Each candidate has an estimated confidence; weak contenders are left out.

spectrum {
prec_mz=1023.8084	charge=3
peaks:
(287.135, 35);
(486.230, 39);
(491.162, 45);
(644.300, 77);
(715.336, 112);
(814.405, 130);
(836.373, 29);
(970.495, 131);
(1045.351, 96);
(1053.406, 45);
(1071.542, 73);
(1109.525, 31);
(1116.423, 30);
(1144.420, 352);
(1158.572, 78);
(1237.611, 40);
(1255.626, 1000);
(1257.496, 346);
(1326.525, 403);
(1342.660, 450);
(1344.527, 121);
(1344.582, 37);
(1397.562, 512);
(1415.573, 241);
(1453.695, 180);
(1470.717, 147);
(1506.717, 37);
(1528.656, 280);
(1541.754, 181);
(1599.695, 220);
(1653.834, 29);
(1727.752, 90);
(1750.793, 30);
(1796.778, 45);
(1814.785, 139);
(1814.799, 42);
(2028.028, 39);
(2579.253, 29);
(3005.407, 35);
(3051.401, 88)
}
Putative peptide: C(+39.99)M(+15.99)TVAGHEC(+57.02)VISALAQSPSTGVVASASHDK
Match confidence: 70%
Other contenders: something unlisted 30%
Matched peaks: AQS internal 287.14, y4 486.23, b4 491.16, y6 644.30, y7 715.34, y8 814.41, y10 970.50, b9 1045.35, y11 1071.54, a10 1116.42, b10 1144.42, y12 1158.57, y13-H2O 1237.61, y13 1255.63, b11 1257.50, b12-H2O 1326.53, y14 1342.66, b12 1344.53, b13-H2O 1397.56, b13 1415.57, y15-NH3 1453.70, y15 1470.72, b14 1528.66, y16 1541.75, b15 1599.70, b16 1727.75, b17-CH4SO 1750.79, b17-H2O 1796.78, b17 1814.79, y26 2579.25

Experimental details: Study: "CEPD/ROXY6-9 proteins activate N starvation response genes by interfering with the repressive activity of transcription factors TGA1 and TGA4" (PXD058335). Organism(s): Arabidopsis thaliana. Conditions of this sample: strain: Col-0; material: root; treatment: biotin 150 µM, 1 h; extract: streptavidin pull-down of biotinylated proteins. The digesting enzyme was trypsin. Recorded on Q Exactive HF. Where isotope peaks gave a fragment's charge, it was converted to its singly charged m/z.